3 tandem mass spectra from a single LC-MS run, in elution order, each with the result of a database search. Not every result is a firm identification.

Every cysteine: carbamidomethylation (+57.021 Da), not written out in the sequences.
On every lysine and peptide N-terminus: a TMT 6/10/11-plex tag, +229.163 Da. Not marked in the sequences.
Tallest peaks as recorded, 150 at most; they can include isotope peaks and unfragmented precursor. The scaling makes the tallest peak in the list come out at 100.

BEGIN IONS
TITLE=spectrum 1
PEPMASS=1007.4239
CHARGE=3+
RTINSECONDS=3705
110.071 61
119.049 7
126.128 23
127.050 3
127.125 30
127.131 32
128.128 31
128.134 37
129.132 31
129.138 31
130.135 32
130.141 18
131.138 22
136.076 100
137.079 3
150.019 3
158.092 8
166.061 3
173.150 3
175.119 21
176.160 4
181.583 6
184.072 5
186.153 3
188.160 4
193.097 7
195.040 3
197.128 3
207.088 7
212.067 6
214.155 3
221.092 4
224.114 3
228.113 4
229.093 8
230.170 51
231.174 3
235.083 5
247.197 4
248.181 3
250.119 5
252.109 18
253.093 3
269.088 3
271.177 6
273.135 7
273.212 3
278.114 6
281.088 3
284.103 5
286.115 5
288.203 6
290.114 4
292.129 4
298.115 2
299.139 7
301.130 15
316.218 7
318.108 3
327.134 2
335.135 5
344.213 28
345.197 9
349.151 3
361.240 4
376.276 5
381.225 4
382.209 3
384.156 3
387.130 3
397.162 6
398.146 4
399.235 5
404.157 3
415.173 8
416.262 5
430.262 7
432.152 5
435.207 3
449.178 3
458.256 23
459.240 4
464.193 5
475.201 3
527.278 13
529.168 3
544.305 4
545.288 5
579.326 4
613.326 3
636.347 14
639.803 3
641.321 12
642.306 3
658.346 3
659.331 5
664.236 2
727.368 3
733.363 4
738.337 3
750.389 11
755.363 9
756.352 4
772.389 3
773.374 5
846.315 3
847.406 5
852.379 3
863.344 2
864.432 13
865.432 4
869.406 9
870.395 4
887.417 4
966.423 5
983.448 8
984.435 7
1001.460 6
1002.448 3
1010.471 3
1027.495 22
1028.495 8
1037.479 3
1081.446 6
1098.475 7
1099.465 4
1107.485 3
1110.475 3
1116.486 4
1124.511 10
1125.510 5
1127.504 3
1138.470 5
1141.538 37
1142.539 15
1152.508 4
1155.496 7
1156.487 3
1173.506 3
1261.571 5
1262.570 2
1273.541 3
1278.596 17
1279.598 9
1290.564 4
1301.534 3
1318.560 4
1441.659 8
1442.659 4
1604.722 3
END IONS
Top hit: NNSNNNNN(deam)GY(ph)YYHNYNNGYQIR (90%)
Precursor mass error: +0.8 ppm | Bonds covered: 21 of 21
Fragment ions:
imm. H 110.071
reporter ion 126.128
reporter ion 127.125
reporter ion 127.131
reporter ion 128.128
reporter ion 128.134
reporter ion 129.132
reporter ion 129.138
reporter ion 130.135
reporter ion 130.141
reporter ion 131.138
imm. Y 136.076
imm. Y isotope 137.079
y1-NH3 158.092
y1 175.119
internal-GY-CO 193.097
internal-GY 221.092
internal-HN-CO 224.114
internal-NN 229.093
intact tag 230.170
intact tag isotope 231.174
internal-NY-CO 250.119
internal-HN 252.109
y2-NH3 271.177
internal-YH-CO 273.135
internal-NY 278.114
internal-NNG 286.115
y2 288.203
internal-YQ 292.129
internal-YY-CO 299.139
internal-YH 301.130
a1 316.218
internal-YY 327.134
internal-NGY 335.135
b1 344.213
internal-GYQ 349.151
y3-NH3 399.235
internal-YHN 415.173
y3 416.262
a2 430.262
internal-YNNG 449.178
b2 458.256
internal-YYH 464.193
b3-H2O 527.278
b3 545.288
y4 579.326
y5 636.347
y10++ 639.803
b4-H2O 641.321
b4-NH3 642.306
b4 659.331
y6-NH3 733.363
y6 750.389
b5-H2O 755.363
b5-NH3 756.352
b5 773.374
y7-NH3 847.406
y7 864.432
y7 isotope 865.432
b6-H2O 869.406
b6-NH3 870.395
b6 887.417
b7-H2O 983.448
b7-NH3 984.435
b7 1001.460
y8-NH3 1010.471
y8 1027.495
y8 isotope 1028.495
b8-H2O 1098.475
b8 1116.486
y9-NH3 1124.511
y9-NH3 isotope 1125.510
y9 1141.538
y9 isotope 1142.539
b9-H2O 1155.496
b9 1173.506
y10-NH3 1261.571
y10-NH3 isotope 1262.570
y10 1278.596
y10 isotope 1279.598
y11 1441.659
y11 isotope 1442.659
y12 1604.722

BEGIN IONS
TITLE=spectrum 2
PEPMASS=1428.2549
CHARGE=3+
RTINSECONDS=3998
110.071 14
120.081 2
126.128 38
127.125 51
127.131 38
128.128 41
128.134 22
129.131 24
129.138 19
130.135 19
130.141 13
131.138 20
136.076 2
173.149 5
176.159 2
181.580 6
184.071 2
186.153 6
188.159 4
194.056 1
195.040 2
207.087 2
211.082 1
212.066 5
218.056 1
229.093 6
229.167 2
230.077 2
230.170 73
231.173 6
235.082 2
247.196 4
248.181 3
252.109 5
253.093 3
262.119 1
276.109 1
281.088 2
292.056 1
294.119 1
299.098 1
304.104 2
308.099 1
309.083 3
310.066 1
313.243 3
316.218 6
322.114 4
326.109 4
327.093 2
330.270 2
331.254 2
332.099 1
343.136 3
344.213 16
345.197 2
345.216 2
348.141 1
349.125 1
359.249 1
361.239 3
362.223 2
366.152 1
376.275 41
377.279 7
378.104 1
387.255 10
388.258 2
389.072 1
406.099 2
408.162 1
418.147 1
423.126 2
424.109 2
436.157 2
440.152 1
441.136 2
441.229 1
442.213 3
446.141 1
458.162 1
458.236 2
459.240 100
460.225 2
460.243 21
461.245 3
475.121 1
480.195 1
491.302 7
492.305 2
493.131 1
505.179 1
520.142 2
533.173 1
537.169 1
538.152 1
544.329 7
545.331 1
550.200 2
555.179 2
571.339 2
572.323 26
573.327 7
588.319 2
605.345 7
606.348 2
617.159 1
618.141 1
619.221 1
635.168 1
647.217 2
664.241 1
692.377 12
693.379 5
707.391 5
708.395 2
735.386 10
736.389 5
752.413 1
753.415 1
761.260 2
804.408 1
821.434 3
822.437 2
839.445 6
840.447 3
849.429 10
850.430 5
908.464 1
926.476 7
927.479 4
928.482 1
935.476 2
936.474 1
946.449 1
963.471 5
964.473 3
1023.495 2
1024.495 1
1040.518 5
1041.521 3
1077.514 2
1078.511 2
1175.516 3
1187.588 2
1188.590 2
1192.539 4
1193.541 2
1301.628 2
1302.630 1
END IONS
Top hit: NDIYNNNDNNNNDNNNNNS(ph)DHNNNFNSFSNDK as its M+1 isotope (65%)
Fragment ions:
imm. H 110.071
imm. F 120.081
reporter ion 126.128
reporter ion 127.125
reporter ion 127.131
reporter ion 128.128
reporter ion 128.134
reporter ion 129.131
reporter ion 129.138
reporter ion 130.135
reporter ion 130.141
reporter ion 131.138
imm. Y 136.076
internal-NN 229.093
internal-ND 230.077
intact tag 230.170
intact tag isotope 231.173
internal-HN 252.109
internal-DH 253.093
internal-NF 262.119
a1 316.218
internal-NNN 343.136
b1 344.213
b1 isotope 345.216
y1-NH3 359.249
internal-HNN 366.152
y1 376.275
y1 isotope 377.279
b2-H2O 441.229
b2-NH3 442.213
internal-NNND 458.162
b2 459.240
b2 isotope 460.243
b2 2nd isotope 461.245
internal-HNNN 480.195
y2 491.302
y2 isotope 492.305
a3 544.329
a3 isotope 545.331
b3 572.323
b3 isotope 573.327
y3-NH3 588.319
y3 605.345
y3 isotope 606.348
y4 692.377
y4 isotope 693.379
a4 707.391
a4 isotope 708.395
b4 735.386
b4 isotope 736.389
y5-H2O 821.434
y5-H2O isotope 822.437
y5 839.445
y5 isotope 840.447
b5 849.429
b5 isotope 850.430
y6-H2O 908.464
y6 926.476
y6 isotope 927.479
y6 2nd isotope 928.482
a6 935.476
a6 isotope 936.474
b6-NH3 946.449
b6 963.471
b6 isotope 964.473
y7-NH3 1023.495
y7-NH3 isotope 1024.495
y7 1040.518
y7 isotope 1041.521
b7 1077.514
b7 isotope 1078.511
b8-NH3 1175.516
y8 1187.588
y8 isotope 1188.590
b8 1192.539
b8 isotope 1193.541
y9 1301.628
y9 isotope 1302.630

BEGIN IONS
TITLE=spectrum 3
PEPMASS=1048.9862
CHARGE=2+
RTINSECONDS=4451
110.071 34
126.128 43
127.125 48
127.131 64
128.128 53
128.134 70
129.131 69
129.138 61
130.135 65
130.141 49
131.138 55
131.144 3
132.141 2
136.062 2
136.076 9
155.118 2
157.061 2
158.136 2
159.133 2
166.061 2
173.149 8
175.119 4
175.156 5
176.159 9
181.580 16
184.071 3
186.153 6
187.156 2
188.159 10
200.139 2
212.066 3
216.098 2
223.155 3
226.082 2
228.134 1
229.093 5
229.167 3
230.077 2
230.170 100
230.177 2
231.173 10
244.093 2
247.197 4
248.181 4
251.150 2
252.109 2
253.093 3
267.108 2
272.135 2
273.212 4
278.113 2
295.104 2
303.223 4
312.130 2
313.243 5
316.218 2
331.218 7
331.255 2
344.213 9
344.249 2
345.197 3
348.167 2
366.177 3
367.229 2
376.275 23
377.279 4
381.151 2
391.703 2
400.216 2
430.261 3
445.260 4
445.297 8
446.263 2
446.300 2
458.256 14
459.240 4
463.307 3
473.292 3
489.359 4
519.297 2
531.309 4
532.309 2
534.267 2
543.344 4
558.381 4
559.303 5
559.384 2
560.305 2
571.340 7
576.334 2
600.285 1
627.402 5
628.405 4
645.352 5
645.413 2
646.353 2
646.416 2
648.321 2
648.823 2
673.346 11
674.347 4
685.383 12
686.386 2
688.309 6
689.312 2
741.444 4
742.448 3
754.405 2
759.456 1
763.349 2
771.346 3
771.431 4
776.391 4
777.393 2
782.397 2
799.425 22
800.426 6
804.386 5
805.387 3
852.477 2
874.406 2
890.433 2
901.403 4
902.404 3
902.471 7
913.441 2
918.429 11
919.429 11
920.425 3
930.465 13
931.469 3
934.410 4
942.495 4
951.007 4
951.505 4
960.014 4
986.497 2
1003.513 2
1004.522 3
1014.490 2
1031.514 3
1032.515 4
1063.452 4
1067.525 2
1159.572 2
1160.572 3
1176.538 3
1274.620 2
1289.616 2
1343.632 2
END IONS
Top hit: TNNNMNIQNS(ph)IS(ph)K as its M+1 isotope (95%)
Bonds covered: 9 of 12
Fragment ions:
reporter ion 126.128
reporter ion 127.125
reporter ion 127.131
reporter ion 128.128
reporter ion 128.134
reporter ion 129.131
reporter ion 129.138
reporter ion 130.135
reporter ion 130.141
reporter ion 131.138
reporter ion 131.144
reporter ion isotope 132.141
intact tag 230.170
intact tag isotope 231.173
a1 303.223
b1 331.218
y1 376.275
y1 isotope 377.279
b2 445.260
y2-H3PO4 445.297
b2 isotope 446.263
y2-H3PO4 isotope 446.300
a3 531.309
a3 isotope 532.309
y3-H3PO4 558.381
b3 559.303
y3-H3PO4 isotope 559.384
b3 isotope 560.305
a4 645.352
a4 isotope 646.353
b4 673.346
b4 isotope 674.347
a5 776.391
a5 isotope 777.393
b5 804.386
b5 isotope 805.387
a6 890.433
b6-NH3 901.403
b6-NH3 isotope 902.404
b6 918.429
b6 isotope 919.429
b6 2nd isotope 920.425
a7 1003.513
a7 isotope 1004.522
b7-NH3 1014.490
b7 1031.514
b7 isotope 1032.515
b8 1159.572
b8 isotope 1160.572

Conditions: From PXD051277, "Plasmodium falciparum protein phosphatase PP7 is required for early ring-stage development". Source organism: Plasmodium falciparum 3D7. The study examines the role of the calcium-dependent phosphatase PP7 in asexual blood-stage Plasmodium falciparum using a rapamycin-inducible DiCre gene disruption line. Schizonts from vehicle (DMSO) and rapamycin-treated PP7-HA:loxP parasites (five replicates each) were pooled into one TMT10plex set for phosphoproteomics, so each run mixes both conditions. Sample conditions: strain: 3D7 DiCre PP7-HA:loxP; material: schizonts (saponin-lysed parasite pellet); medium: RPMI 1640 with Albumax II in human erythrocytes; extract: SMOAC phosphopeptide enrichment, basic reversed-phase fractionation; tmt channels: vehicle (DMSO) vs rapamycin-induced PP7 disruption, 5 each; fraction: fraction 4. enzyme=trypsin. Peptides were fragmented with HCD and the spectra were recorded on Orbitrap Eclipse.